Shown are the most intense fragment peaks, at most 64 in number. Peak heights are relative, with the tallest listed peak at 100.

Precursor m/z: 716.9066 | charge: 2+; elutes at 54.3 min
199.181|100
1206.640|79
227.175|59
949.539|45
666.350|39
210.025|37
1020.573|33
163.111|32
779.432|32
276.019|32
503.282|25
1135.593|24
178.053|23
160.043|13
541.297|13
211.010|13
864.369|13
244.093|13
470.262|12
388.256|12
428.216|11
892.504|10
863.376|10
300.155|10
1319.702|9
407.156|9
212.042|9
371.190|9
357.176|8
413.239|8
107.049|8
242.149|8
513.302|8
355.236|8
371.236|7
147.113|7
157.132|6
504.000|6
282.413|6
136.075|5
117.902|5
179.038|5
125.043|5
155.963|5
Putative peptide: ILADAGLLYDQLK
Est. probability: 0.70
Alternatives: LLADAGLLYDQLK 0.30
Measured neutral mass: 1431.799 Da
Ion assignments for the first candidate:
136.075,immonium Y
147.113,y1
199.181,a2
227.175,b2
242.149,int(QL)
244.093,int(DQ)
300.155,int(LAD)
355.236,int(AGLL)
357.176,int(DQL)
371.190,int(LADA)
371.236,y3-NH3
388.256,y3
407.156,int(YDQ)
413.239,b4
503.282,y4
513.302,a6
541.297,b6
666.350,y5
779.432,y6
892.504,y7
949.539,y8
1020.573,y9
1135.593,y10
1206.640,y11
1319.702,y12

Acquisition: The sample was digested using trypsin. Precursors were fragmented using HCD; instrument: Q Exactive.